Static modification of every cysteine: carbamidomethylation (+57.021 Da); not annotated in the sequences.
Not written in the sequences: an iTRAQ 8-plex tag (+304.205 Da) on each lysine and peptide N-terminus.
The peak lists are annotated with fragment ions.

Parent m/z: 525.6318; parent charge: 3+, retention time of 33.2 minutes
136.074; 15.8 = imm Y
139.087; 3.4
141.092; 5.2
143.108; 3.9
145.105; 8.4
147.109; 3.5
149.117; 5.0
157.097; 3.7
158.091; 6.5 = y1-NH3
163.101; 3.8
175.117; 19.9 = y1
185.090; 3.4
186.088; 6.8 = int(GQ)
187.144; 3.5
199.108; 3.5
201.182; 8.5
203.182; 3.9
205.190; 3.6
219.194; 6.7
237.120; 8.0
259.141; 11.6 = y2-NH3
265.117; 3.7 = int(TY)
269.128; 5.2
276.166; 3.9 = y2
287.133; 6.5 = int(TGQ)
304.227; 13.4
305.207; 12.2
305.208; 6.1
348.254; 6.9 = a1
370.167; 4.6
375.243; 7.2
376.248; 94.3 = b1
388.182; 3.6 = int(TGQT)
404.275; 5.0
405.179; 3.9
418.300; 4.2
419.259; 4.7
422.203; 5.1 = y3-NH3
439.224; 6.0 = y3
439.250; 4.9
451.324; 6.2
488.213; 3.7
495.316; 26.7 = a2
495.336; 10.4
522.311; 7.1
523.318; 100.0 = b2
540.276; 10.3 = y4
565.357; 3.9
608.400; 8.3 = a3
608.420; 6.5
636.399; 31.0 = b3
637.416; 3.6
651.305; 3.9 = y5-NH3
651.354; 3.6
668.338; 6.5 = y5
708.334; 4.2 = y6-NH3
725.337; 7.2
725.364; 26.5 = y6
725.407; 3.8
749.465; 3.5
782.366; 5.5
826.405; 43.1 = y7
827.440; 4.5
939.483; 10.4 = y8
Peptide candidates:
1. AFIITGQTYTR: near certain
Modifications: only the fixed ones
Chemical formula: C65[13C]7H115N18[15N]O20
Calculated monoisotopic mass: 1573.8771 Da
Precursor mass error: -2.2 ppm
Bond coverage: 10 of 10
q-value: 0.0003
Protein: Adenylosuccinate lyase (ADSL, A0ABI8ADP7)
Protein positions: 241-251
Organism: Felis catus
Neutral mass: 1573.874 Da
Residues the ladder does not order: none

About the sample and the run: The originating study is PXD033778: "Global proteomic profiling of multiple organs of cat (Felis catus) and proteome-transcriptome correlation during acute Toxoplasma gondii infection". This sample is of Felis catus origin. Recorded for this sample: time: 7 days post-infection. Proteolytic enzyme: trypsin. Data were collected on TripleTOF 5600.